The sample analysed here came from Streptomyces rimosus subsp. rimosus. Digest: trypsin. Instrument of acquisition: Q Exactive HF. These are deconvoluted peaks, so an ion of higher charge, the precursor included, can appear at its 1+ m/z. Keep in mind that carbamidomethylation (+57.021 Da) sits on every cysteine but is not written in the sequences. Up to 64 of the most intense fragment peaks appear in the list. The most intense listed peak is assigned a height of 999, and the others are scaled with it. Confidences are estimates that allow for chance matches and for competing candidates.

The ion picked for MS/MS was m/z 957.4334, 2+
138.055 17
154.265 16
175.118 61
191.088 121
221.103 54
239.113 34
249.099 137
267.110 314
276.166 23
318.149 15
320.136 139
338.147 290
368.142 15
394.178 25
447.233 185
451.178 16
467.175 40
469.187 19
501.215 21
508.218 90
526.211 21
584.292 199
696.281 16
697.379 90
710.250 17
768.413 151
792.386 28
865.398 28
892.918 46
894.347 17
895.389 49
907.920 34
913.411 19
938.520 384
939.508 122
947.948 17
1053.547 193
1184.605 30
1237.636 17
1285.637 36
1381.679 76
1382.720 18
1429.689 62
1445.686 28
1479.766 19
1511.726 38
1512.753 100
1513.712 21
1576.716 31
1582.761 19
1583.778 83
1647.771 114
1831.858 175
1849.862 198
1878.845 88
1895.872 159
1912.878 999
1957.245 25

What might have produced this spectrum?
* EHAMGSTM[Oxidation]N[Deamidated]GIALHGNTR (prob. 0.95)

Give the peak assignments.
175.118 [y1], 239.113 [a2], 249.099 [b2-H2O], 267.110 [b2], 276.166 [y2], 320.136 [b3-H2O], 338.147 [b3], 447.233 [y4], 451.178 [b4-H2O], 469.187 [b4], 526.211 [b5], 584.292 [y5], 696.281 [b7-H2O], 697.379 [y6], 768.413 [y7], 892.918 [y17 2+], 938.520 [y9], 1053.547 [y10], 1237.636 [y12-CH4SO], 1381.679 [y14-CH4SO], 1445.686 [y14], 1576.716 [y15], 1647.771 [y16]

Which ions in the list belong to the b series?
b2, b3, b4 and b5.

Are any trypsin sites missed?
Zero.

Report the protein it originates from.
Transketolase (tkt, A0ABY3Z9W4), residues 435 to 452.

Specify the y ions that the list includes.
y1, y2, y4, y5, y6, y7, y9, y10, y14, y15, y16 and y17.